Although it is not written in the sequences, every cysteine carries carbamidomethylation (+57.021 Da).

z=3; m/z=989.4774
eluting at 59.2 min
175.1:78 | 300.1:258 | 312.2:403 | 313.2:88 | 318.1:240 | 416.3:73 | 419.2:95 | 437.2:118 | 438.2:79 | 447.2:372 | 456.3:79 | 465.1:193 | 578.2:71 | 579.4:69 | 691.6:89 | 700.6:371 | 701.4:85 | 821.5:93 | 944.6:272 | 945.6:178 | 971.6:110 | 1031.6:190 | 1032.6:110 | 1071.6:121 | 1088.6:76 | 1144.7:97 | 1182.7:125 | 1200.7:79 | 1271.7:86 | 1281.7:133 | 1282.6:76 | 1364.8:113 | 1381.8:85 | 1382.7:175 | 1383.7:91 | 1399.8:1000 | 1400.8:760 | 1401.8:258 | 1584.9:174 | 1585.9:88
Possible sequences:
  GFGEVNPTHDGAVTPSEAESYYEILGVK, 0.90
Elemental formula: C132H196N32O46
Monoisotopic mass: 2965.3981 Da
Precursor mass error: +4.1 ppm
Cleavages seen: 9 of 27
Observed mass: 2965.410 Da
Residues whose order the peaks leave open: G1-F2, G3-V13, P15-S16, S20-Y21, Y22-I24, L25-K28
Identified fragments:
- y4, 416.3
- y7, 821.5
- y9, 1071.6
- y10, 1200.7
- y11, 1271.7
- y12, 1400.8
- y14, 1584.9
- y26^2+, 1381.8
- b13, 1281.7
- b14, 1382.7
- b14-18, 1364.8
- b13 isotope, 1282.6
- y12 isotope, 1401.8
- y14 isotope, 1585.9

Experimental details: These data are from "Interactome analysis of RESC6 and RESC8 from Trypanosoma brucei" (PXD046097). The sample material stems from Trypanosoma brucei. Recorded for this sample: strain: procyclic form 29-13; material: mitochondrial extract; extract: streptavidin pulldown of biotinylated proteins; genotype: RESC8-TurboID, RESC14 RNAi. Digest: trypsin. How were the spectra acquired? On Orbitrap Fusion Lumos, using HCD. Expect fragment mass errors of up to 0.5 m/z.